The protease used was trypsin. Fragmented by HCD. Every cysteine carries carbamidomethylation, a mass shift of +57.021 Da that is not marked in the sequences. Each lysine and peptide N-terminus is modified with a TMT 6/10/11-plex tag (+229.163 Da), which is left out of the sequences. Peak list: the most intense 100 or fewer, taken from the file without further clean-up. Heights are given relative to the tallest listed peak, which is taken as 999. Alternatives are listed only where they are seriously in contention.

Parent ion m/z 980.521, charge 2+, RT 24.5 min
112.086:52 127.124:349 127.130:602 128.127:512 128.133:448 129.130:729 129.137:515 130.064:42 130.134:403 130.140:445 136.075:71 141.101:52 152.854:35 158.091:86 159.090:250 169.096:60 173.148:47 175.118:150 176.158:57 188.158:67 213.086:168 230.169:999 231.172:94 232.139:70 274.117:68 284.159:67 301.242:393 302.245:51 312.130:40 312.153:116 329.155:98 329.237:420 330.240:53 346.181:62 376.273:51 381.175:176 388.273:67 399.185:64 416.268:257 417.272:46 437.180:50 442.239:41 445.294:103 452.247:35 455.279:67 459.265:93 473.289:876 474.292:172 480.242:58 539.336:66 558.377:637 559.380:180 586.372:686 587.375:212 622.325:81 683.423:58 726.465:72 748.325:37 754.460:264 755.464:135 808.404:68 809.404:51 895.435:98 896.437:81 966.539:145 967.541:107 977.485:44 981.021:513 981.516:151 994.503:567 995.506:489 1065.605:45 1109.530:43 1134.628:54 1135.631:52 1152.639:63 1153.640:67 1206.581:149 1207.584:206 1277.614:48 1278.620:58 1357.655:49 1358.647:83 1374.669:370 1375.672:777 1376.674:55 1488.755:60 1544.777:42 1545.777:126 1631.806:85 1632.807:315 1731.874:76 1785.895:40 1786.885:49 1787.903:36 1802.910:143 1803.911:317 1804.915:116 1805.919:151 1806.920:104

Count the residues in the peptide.
16 residues in total.

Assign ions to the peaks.
y(1) +R 175.118, y(2) +G 232.139, y(3) +N 346.181, y(4) +L 459.265, y(5) +Y 622.325, y(6) +W 808.404, y(7) +S 895.435, y(8) +V 994.503, y(9) +D 1109.530, y(10) +P 1206.581, y(11) +A 1277.614, y(12) +P 1374.669, y(14) +GL 1544.777, y(15) +S 1631.806, b(1) +V 329.237, b(2) +S 416.268, b(3) +G 473.289, b(4) +L 586.372, b(5) +P 683.423, b(6) +A 754.460, b(8) +PD 966.539, b(9) +V 1065.605, b(10) +S 1152.639, y(1)-NH3 158.091, y(3)-NH3 329.155, y(4)-NH3 442.239, y(8)-NH3 977.485, y(12)-NH3 1357.655, b(3)-H2O 455.279, b(10)-H2O 1134.628, a(1) 301.242, a(2) 388.273, a(3) 445.294, a(4) 558.377, a(6) 726.465, PA-CO internal 141.101, PA internal 169.096, PD internal 213.086, SW internal 274.117, PDV internal 312.153, PAPD internal 381.175, PDVS internal 399.185, SWY internal 437.180, PAPDV internal 480.242, PDVSWY internal 748.325, Imm-R-NH3 112.086, Imm-Y 136.075, Imm-W 159.090, intact tag 230.169, reporter ion 127.124, reporter ion 127.130, reporter ion 128.127, reporter ion 128.133, reporter ion 129.130, reporter ion 129.137, reporter ion 130.134, reporter ion 130.140, intact tag isotope 231.172, a(1) isotope 302.245, b(1) isotope 330.240, b(2) isotope 417.272, b(3) isotope 474.292, a(4) isotope 559.380, b(4) isotope 587.375, b(6) isotope 755.464, y(6) isotope 809.404, y(7) isotope 896.437, b(8) isotope 967.541, y(8) isotope 995.506, b(10)-H2O isotope 1135.631, b(10) isotope 1153.640, y(10) isotope 1207.584, y(11) isotope 1278.620

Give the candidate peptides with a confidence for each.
{"VSGLPAPDVSWYLNGR": "99%"}

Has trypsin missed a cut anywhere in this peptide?
Missed cleavages: none.

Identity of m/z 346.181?
The peak at m/z 346.181 is y(3): the last 3 residues (NGR), charge 1+.